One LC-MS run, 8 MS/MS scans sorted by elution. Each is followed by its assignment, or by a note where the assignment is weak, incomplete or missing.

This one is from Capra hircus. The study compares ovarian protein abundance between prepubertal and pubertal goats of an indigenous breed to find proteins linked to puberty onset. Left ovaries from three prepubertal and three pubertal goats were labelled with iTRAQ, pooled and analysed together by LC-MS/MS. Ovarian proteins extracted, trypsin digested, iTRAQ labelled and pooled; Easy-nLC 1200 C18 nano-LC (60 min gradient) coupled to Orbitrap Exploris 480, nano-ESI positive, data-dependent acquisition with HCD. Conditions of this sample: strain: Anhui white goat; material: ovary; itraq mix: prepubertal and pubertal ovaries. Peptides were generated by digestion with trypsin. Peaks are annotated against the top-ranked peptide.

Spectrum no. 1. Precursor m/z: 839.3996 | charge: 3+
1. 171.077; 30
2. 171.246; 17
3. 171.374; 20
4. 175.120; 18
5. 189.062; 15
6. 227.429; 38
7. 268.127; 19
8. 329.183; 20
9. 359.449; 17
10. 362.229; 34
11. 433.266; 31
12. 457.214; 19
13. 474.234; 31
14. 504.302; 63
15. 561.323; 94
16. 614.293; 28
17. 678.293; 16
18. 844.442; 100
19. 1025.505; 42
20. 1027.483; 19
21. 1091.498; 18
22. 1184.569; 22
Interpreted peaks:
mz,ion
175.120,y1 +R
474.234,y4 +P[Oxidation]GE
678.293,y6 +GM[Oxidation]
362.229,b1 +[iTRAQ8plex]-G
433.266,b2 +A
504.302,b3 +A
561.323,b4 +G
844.442,b7 +P[Oxidation]P[Oxidation]G
171.077,internal-GP[Oxidation]
268.127,internal-P[Oxidation]GP
Interpretation: [iTRAQ8plex]-GAAGP[Oxidation]P[Oxidation]GPP[Oxidation]GSAGTP[Oxidation]GLQGM[Oxidation]P[Oxidation]GER, probability 0.30; else another sequence or form, probability 0.70

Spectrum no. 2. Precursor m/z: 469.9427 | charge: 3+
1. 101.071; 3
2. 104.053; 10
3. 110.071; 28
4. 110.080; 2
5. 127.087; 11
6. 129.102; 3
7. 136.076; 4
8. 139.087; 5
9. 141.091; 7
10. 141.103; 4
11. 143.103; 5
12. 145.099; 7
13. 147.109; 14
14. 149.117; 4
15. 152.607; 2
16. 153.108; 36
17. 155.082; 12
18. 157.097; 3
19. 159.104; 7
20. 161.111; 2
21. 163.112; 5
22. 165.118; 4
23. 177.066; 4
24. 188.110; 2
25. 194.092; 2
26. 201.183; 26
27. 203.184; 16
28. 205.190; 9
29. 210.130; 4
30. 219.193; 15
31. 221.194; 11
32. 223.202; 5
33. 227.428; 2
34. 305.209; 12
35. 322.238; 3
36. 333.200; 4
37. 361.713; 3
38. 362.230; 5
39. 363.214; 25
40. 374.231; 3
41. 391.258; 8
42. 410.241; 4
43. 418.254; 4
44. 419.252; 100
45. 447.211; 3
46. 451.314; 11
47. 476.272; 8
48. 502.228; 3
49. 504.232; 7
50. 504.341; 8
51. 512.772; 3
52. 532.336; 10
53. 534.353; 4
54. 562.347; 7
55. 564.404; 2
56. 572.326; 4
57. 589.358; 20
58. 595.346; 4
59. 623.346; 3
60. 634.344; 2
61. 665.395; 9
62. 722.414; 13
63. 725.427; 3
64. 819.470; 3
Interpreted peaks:
mz,ion
451.314,y1 +K[iTRAQ8plex]
534.353,y2 +T[Dehydrated]
665.395,y3 +M
333.200,y3^2
722.414,y4 +G
361.713,y4^2
819.470,y5 +P
410.241,y5^2
419.252,b1 +[iTRAQ8plex]-N
532.336,b2 +L
589.358,b3 +G
572.326,b3-NH3
725.427,b5-H2O
391.258,a1
504.341,a2
104.053,imm(M)
305.209,cleaved tag
Interpretation: [iTRAQ8plex]-NLGPGMT[Dehydrated]K[iTRAQ8plex], probability 0.90
Matched intensity: 40%
Bond coverage: 7 of 7
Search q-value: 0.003
Order not fixed by the main ion series: none

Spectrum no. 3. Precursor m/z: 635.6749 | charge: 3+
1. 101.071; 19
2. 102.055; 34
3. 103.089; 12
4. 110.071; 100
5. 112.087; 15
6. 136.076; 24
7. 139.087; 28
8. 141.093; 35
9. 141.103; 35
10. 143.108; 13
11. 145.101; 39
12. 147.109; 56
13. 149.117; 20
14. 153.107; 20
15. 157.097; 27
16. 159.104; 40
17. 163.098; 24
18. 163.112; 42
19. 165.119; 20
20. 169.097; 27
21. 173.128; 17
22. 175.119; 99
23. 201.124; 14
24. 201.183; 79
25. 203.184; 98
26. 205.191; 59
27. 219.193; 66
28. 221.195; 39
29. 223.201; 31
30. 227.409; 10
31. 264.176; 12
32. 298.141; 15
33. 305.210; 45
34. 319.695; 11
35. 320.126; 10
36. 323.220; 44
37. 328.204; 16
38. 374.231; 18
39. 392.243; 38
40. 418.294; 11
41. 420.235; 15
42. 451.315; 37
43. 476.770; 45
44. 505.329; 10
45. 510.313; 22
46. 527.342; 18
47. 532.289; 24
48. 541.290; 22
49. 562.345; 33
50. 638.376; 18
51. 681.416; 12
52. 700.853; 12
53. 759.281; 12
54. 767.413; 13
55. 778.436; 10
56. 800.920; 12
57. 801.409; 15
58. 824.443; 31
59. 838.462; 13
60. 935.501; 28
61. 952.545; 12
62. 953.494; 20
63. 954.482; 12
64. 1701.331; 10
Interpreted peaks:
mz,ion
175.119,y1 +R
527.342,y4 +PVR
264.176,y4^2
328.204,y5^2 +Q
952.545,y8 +PAE
476.770,y8^2
541.290,y9^2 +E
700.853,y12^2 +GFD
392.243,b1 +[iTRAQ8plex]-S
505.329,b2 +L
562.345,b3 +G
824.443,b5 +FD
953.494,b6 +E
510.313,y4-NH3
638.376,y5-NH3
319.695,y5-NH3^2
767.413,y6-NH3
838.462,y7-NH3
935.501,y8-NH3
532.289,y9-H2O^2
298.141,internal-EPA
320.126,internal-GFD
101.071,imm(Q)
102.055,imm(E)
112.087,imm(R-NH3)
305.210,cleaved tag
Interpretation: [iTRAQ8plex]-SLGFDEPAEQPVRR, probability 0.99
Matched intensity: 35%
Bond coverage: 8 of 13
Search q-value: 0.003
From protein: Jupiter microtubule associated homolog 1 (JPT1, A0A452FHS3)
Termini: one end was not made by the enzyme
Order not fixed by the main ion series: F4-D5, P7-E9, P11-R13

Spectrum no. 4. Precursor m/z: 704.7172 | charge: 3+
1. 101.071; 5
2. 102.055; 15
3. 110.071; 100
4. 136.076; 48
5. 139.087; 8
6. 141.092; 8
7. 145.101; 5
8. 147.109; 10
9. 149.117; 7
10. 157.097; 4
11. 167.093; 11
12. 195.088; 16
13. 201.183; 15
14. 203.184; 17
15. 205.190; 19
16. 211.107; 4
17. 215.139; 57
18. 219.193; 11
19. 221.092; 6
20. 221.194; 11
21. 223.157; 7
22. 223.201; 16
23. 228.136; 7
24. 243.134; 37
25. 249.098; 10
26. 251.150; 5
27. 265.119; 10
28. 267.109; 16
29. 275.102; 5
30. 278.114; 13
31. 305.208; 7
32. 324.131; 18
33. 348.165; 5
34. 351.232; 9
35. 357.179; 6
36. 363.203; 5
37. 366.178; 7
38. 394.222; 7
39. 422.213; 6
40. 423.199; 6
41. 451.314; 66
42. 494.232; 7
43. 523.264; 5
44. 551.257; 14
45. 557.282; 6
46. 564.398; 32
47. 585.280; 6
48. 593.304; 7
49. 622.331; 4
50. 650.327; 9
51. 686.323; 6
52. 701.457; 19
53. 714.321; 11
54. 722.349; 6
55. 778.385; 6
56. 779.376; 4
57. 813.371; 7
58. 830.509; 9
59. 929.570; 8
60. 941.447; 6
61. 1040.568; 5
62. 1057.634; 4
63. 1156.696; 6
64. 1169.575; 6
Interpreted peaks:
mz,ion
451.314,y1 +K[iTRAQ8plex]
564.398,y2 +I
701.457,y3 +H
351.232,y3^2
830.509,y4 +E
929.570,y5 +V
1057.634,y6 +Q
1156.696,y7 +V
243.134,b2 +IE
215.139,a2
167.093,internal-GH-CO
195.088,internal-GH
221.092,internal-YG
223.157,internal-HI-CO
249.098,internal-HE-H2O
251.150,internal-HI
267.109,internal-HE
278.114,internal-YGG
324.131,internal-GHE
348.165,internal-HEV-H2O
357.179,internal-EVQ
366.178,internal-HEV
423.199,internal-GHEV
494.232,internal-HEVQ
101.071,imm(Q)
102.055,imm(E)
110.071,imm(H)
136.076,imm(Y)
Interpretation: IEYGGLGHEVQVEHIK[iTRAQ8plex], probability 0.99
Matched intensity: 65%
Bond coverage: 8 of 15
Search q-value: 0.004
Order not fixed by the main ion series: I1-E2, Y3-E9

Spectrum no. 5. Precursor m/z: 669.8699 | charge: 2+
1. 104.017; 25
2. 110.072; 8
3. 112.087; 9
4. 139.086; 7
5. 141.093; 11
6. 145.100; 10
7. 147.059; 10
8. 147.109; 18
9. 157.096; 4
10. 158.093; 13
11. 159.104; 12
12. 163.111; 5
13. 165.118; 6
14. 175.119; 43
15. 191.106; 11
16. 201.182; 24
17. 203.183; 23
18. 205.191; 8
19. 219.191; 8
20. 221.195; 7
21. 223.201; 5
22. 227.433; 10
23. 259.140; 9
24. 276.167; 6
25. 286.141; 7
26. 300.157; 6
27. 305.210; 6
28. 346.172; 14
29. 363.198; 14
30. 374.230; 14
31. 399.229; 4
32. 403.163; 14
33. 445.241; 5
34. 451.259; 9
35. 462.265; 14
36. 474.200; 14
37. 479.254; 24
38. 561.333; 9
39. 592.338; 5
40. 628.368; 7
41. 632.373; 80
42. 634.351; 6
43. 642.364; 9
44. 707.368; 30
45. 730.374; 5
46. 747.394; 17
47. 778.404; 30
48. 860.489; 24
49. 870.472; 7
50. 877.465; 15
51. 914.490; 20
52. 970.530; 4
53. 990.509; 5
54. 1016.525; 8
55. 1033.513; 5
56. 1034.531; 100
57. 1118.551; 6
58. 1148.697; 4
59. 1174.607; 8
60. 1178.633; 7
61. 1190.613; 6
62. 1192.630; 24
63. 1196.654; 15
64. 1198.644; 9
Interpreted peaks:
mz,ion
175.119,y1 +R
276.167,y2 +T
363.198,y3 +S
462.265,y4 +V
561.333,y5 +V
632.373,y6 +A
747.394,y7 +D
860.489,y8 +L
479.254,b1 +[iTRAQ8plex]-C[Propionamide]
592.338,b2 +L
707.368,b3 +D
778.404,b4 +A
877.465,b5 +V
158.093,y1-NH3
259.140,y2-NH3
346.172,y3-NH3
445.241,y4-NH3
730.374,y7-NH3
451.259,a1
286.141,internal-DAV
112.087,imm(R-NH3)
305.210,cleaved tag
Interpretation: [iTRAQ8plex]-C[Propionamide]LDAVVSTR, probability 0.90
Matched intensity: 43%
Bond coverage: 8 of 8
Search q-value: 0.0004
Order not fixed by the main ion series: none

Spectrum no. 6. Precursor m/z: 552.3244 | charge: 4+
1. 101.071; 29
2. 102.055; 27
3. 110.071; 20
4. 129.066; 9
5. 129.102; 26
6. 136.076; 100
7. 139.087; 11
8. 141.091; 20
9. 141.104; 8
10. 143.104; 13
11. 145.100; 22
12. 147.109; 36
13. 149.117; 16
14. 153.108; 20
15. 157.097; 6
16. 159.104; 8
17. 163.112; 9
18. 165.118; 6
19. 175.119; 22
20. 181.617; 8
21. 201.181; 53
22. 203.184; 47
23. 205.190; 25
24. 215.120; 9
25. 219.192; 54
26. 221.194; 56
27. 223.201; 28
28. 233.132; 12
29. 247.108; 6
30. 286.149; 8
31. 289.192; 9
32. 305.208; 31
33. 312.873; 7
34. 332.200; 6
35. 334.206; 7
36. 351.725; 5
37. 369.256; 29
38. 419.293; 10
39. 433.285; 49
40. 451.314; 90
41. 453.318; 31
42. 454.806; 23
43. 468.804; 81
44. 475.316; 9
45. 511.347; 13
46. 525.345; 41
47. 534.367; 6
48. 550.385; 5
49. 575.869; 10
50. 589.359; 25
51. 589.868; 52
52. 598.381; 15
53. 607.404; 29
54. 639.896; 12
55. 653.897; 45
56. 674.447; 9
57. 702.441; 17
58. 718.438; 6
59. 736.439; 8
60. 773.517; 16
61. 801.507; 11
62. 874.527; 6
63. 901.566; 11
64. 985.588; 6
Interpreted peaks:
mz,ion
451.314,y1 +K[iTRAQ8plex]
550.385,y2 +V
607.404,y3 +G
736.439,y4 +E
369.256,b1^2 +[iTRAQ8plex]-K[iTRAQ8plex]
433.285,b2^2 +Q
468.804,b3^2 +A
525.345,b4^2 +L
589.868,b5^2 +E
653.897,b6^2 +Q
718.438,y4-H2O
101.071,imm(Q)
102.055,imm(E)
136.076,imm(Y)
305.208,cleaved tag
Interpretation: [iTRAQ8plex]-K[iTRAQ8plex]QALEQYEGVK[iTRAQ8plex] as its M+1 isotope, probability 0.70; else [iTRAQ8plex]-K[iTRAQ8plex]QALEQ[Deamidated]YEGVK[iTRAQ8plex], probability 0.20

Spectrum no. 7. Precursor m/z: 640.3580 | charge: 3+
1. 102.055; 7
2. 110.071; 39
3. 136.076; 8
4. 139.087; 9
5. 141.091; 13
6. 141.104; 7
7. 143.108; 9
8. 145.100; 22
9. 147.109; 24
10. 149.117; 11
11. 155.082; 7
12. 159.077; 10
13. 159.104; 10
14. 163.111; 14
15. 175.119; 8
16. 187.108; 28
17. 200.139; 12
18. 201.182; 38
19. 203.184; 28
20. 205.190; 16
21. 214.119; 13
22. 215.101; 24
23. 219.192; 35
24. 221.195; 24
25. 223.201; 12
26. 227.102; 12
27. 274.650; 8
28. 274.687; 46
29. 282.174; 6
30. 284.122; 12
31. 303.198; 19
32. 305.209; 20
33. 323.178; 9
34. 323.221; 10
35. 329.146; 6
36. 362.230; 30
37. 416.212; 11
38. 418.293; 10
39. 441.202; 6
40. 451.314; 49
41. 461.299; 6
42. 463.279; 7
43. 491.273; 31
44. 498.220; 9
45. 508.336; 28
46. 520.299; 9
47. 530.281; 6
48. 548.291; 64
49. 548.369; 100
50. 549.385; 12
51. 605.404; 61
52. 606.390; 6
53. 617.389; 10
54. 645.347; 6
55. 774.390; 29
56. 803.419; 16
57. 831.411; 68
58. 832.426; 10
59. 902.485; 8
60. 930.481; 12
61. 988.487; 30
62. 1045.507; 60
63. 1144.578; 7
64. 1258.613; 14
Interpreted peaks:
mz,ion
451.314,y1 +K[iTRAQ8plex]
548.369,y2 +P
274.687,y2^2
362.230,b1 +[iTRAQ8plex]-G
491.273,b2 +E
548.291,b3 +G
645.347,b4 +P
831.411,b5 +E[Carbamidomethyl]
930.481,b6 +V
1045.507,b7 +D
1144.578,b8 +V
1258.613,b9 +N
530.281,b3-H2O
463.279,a2
520.299,a3
803.419,a5
902.485,a6
284.122,internal-EGP
329.146,internal-DVN
498.220,internal-PE[Carbamidomethyl]VD
102.055,imm(E)
305.209,cleaved tag
Interpretation: [iTRAQ8plex]-GEGPE[Carbamidomethyl]VDVNLPK[iTRAQ8plex], probability 0.75; else another sequence or form, probability 0.25

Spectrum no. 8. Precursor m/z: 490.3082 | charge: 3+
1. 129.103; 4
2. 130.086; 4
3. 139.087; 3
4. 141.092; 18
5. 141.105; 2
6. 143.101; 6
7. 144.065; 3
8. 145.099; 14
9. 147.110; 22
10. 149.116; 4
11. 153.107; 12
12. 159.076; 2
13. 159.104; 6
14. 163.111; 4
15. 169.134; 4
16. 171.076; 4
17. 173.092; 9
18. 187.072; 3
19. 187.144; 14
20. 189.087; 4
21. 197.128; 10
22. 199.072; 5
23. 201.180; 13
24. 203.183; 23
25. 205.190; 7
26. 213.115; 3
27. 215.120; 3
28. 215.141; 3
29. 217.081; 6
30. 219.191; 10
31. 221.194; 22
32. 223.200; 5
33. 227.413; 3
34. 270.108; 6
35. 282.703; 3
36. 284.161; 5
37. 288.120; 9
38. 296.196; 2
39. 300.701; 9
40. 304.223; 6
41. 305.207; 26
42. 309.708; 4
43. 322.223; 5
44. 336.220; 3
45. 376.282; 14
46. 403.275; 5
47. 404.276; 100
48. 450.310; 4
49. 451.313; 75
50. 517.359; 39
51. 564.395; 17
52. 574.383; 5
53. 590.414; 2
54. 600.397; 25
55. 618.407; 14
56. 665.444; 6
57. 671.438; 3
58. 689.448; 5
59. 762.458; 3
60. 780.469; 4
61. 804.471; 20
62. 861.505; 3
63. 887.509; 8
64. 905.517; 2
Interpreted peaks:
mz,ion
451.313,y1 +K[iTRAQ8plex]
564.395,y2 +L
282.703,y2^2
665.444,y3 +T
780.469,y4 +D
404.276,b1 +[iTRAQ8plex]-V
517.359,b2 +L
618.407,b3 +T
689.448,b4 +A
804.471,b5 +D
905.517,b6 +T
762.458,y4-H2O
600.397,b3-H2O
671.438,b4-H2O
887.509,b6-H2O
376.282,a1
590.414,a3
173.092,internal-TA
189.087,internal-DT-CO
217.081,internal-DT
Interpretation: [iTRAQ8plex]-VLTADTLK[iTRAQ8plex], probability 0.99
Matched intensity: 52%
Bond coverage: 7 of 7
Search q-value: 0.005
Termini: one end was not made by the enzyme
Order not fixed by the main ion series: none